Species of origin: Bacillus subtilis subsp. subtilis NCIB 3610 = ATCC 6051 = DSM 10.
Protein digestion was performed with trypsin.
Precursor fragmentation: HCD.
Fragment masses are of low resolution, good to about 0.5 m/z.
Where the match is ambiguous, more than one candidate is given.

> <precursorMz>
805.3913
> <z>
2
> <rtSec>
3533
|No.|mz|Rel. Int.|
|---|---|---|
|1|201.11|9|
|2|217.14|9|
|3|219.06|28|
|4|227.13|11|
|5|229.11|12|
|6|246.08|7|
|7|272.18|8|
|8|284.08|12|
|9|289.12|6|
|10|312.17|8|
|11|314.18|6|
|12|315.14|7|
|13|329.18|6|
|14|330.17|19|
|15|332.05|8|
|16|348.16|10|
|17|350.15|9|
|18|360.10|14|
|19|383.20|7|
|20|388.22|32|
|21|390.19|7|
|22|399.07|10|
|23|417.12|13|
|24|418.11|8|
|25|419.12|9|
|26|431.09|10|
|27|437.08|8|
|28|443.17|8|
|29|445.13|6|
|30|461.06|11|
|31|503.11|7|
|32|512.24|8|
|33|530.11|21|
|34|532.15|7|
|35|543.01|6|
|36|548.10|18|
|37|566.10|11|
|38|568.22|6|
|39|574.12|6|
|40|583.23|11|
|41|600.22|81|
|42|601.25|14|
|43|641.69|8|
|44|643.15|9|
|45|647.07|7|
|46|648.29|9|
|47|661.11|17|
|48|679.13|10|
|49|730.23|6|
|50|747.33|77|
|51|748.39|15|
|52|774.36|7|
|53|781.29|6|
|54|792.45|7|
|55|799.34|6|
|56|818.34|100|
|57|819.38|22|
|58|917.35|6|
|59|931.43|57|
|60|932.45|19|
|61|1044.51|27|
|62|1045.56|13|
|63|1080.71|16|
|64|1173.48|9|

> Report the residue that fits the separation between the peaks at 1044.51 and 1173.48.
The gap amounts to 128.97; the matching residue is glutamate (E) at residue mass 129.04.

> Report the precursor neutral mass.
1608.768 Da, where the mass equals 2 times (m/z − 1.00728).

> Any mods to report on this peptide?
No.

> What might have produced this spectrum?
* SMMSELLAFPDVNR | 99%

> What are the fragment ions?
201.11 -> b2-H2O, 219.06 -> b2, 272.18 -> y2-NH3, 289.12 -> y2, 332.05 -> b3-H2O, 350.15 -> b3, 388.22 -> y3, 419.12 -> b4-H2O, 437.08 -> b4, 503.11 -> y4, 548.10 -> b5-H2O, 566.10 -> b5, 583.23 -> y5-NH3, 600.22 -> y5, 601.25 -> y5 M+1, 661.11 -> b6-H2O, 679.13 -> b6, 730.23 -> y6-NH3, 747.33 -> y6, 748.39 -> y6 M+1, 774.36 -> b7-H2O, 792.45 -> b7, 818.34 -> y7, 819.38 -> y7 M+1, 931.43 -> y8, 932.45 -> y8 M+1, 1044.51 -> y9, 1045.56 -> y9 M+1, 1173.48 -> y10

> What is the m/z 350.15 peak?
The ion b3 accounts for m/z 350.15: the first 3 residues (SMM), charge 1+.

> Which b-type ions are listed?
b2, b3, b4, b5, b6 and b7.

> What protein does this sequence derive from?
Uncharacterized aromatic compound monooxygenase YhjG (yhjG, O07561), residues 358 to 371.

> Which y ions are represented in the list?
y2, y3, y4, y5, y6, y7, y8, y9 and y10.